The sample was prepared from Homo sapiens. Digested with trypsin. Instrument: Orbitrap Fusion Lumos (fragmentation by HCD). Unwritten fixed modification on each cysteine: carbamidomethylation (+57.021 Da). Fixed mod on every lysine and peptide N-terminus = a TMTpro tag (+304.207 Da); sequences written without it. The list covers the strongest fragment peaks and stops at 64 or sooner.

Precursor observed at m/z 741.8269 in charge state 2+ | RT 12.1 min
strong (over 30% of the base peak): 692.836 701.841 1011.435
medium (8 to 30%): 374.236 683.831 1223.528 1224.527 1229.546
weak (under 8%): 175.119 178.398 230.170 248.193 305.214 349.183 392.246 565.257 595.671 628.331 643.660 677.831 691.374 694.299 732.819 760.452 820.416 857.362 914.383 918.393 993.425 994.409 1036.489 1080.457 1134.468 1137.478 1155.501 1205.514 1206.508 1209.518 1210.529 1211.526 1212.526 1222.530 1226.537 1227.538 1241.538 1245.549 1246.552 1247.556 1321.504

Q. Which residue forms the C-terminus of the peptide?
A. Arginine, R.

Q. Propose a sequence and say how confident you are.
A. S[Phospho]PGYESESSR
Assignment confidence: almost certain

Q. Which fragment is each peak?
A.
mz,ion
175.119,y1
349.183,y3
565.257,y5
694.299,y6
857.362,y7
914.383,y8
1011.435,y9
918.393,b5
1134.468,b7
993.425,y9-H2O
994.409,y9-NH3
691.374,b4-H3PO4
820.416,b5-H3PO4
1036.489,b7-H3PO4
692.836,precursor-H3PO4^2
732.819,precursor-H2O^2
305.214,tag ion

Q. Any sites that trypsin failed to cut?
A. None present.

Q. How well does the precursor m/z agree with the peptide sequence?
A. From the calculated m/z, 741.8253, an error of +2.2 ppm follows.